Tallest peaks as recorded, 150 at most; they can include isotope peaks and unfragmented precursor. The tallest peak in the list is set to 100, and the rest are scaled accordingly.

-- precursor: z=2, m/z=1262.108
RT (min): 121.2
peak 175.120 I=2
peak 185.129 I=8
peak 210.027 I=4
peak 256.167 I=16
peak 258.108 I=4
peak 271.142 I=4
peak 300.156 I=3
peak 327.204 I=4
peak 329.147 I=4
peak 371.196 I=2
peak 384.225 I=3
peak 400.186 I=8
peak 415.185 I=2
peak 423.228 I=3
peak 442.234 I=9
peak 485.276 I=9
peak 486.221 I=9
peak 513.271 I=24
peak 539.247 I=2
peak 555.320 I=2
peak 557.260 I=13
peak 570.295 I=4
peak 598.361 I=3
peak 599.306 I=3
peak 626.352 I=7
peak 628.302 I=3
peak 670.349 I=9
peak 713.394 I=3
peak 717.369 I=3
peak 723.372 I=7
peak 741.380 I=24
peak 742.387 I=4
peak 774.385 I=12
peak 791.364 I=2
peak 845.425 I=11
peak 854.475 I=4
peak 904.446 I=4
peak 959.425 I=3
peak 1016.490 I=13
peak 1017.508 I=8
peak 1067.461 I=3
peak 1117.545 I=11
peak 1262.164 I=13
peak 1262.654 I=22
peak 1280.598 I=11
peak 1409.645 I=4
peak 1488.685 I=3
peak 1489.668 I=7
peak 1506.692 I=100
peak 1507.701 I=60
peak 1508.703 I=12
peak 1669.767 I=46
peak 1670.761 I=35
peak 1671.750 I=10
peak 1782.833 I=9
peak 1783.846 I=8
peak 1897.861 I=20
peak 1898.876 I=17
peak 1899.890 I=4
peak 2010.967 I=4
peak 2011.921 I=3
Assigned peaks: b2 at 185.129; b3 at 256.167; int. AGE at 258.108; int. GEI at 300.156; b4 at 327.204; int. AAGE at 329.147; int. AGEI at 371.196; b5 at 384.225; int. GEID at 415.185; y3 at 423.228; a6 at 485.276; b6 at 513.271; y4 at 570.295; a7 at 598.361; b7 at 626.352; y5 at 717.369; b8-H2O at 723.372; b8 at 741.380; b8 13C at 742.387; y6 at 774.385; y7 at 845.425; b9 at 854.475; y9 at 1016.490; y10 at 1117.545; y11 at 1280.598; y12 at 1409.645; y13-H2O at 1488.685; y13-NH3 at 1489.668; y13 at 1506.692; y13 13C at 1507.701; y13 13C2 at 1508.703; y14 at 1669.767; y14 13C at 1670.761; y14 13C2 at 1671.750; y15 at 1782.833; y15 13C at 1783.846; y16 at 1897.861; y16 13C at 1898.876; y16 13C2 at 1899.890; y17 at 2010.967
Shortlist:
1. AIAAGEIDIYPEYTGNAGFFFEK, probability 99%
Modifications: none
Elemental formula: C119H167N25O36
Calculated mass: 2522.2006 Da
Matched intensity: 81%
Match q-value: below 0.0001
Residues whose order the peaks leave open: A1-I2, G15-N16, F21-K23

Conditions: The proteins were cleaved with trypsin. Analysis was carried out on Q Exactive.